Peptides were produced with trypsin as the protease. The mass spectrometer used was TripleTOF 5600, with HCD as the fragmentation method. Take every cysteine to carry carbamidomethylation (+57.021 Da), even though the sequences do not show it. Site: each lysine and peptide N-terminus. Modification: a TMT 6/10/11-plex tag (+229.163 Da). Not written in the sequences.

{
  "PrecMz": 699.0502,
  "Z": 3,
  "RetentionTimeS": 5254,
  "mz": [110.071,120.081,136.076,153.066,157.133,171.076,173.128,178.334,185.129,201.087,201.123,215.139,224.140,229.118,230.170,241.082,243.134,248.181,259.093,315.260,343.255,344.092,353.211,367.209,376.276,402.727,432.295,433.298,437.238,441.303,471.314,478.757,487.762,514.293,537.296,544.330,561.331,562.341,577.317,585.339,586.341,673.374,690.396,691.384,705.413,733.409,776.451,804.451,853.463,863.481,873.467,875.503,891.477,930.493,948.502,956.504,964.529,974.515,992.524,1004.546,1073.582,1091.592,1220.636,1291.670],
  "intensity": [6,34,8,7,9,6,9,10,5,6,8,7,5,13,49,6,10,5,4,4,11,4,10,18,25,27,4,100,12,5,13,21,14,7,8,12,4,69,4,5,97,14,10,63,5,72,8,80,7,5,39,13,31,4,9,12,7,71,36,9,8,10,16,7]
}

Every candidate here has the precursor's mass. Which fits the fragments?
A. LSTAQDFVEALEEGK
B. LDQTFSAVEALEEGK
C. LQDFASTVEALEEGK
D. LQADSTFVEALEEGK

Option C. b and y ions matched to peaks: 12 for A, 13 for B, 16 for C and 13 for D.

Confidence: 0.99
Peaks accounted for: 120.08: immonium F, 157.13: internal AL-CO, 173.13: internal TV-CO, 185.13: internal AL, 201.09: internal EA, 201.12: internal TV, 215.14: internal LE-CO, 229.12: internal VE, 230.17: whole tag, 241.08: internal EE-H2O, 243.13: internal LE, 259.09: internal EE, 315.26: a1, 343.26: b1, 376.28: y1, 433.30: y2, 471.31: b2, 544.33: y3-H2O, 562.34: y3, 586.34: b3, 673.37: y4-H2O, 691.38: y4, 705.41: a4, 733.41: b4, 776.45: a5, 804.45: b5, 863.48: a6, 873.47: b6-H2O, 875.50: y6, 891.48: b6, 964.53: a7, 974.52: b7-H2O, 992.52: b7, 1004.55: y7, 1073.58: b8-H2O, 1091.59: b8, 1220.64: b9, 1291.67: b10